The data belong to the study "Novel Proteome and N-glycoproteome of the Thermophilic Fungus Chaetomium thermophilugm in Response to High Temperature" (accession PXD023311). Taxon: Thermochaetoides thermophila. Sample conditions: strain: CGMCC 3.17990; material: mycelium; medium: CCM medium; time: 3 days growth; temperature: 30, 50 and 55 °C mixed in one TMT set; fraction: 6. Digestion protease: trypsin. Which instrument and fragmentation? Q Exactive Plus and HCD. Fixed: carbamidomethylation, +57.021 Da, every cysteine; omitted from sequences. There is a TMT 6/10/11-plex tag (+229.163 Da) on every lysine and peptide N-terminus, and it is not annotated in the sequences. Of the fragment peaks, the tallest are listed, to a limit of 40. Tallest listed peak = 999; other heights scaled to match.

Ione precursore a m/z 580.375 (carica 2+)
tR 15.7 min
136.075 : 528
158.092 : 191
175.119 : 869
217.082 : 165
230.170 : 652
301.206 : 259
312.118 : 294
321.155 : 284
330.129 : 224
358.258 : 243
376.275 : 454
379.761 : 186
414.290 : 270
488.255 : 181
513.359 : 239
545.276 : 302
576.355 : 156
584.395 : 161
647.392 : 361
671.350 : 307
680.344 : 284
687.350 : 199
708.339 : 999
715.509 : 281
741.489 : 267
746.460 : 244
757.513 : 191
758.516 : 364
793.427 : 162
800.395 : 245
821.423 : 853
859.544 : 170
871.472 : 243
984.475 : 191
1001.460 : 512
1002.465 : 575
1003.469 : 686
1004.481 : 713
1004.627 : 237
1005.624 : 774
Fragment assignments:
- intact tag, 230.17
- b1, 301.21
- y1, 376.28
- b2, 414.29
- b3, 513.36
- y3, 576.36
- b4, 584.40
- y4, 647.39
- y5, 746.46
- y6, 859.54
Peptide call: ALVAAEK (99%)
PTMs: only the fixed ones
Calculated mass: 1158.7378 Da
Explained intensity: 20%
Cleavages seen: 5 of 6
Precursor neutral mass: 1158.735 Da
Order taken from the database: A5-E6
Probable second peptide in the scan: EEGYLYR (2+, m/z 579.80): y1 175.12, b2 488.26, b3 545.28, y5 671.35, b4 708.34, y6 800.40, b5 821.42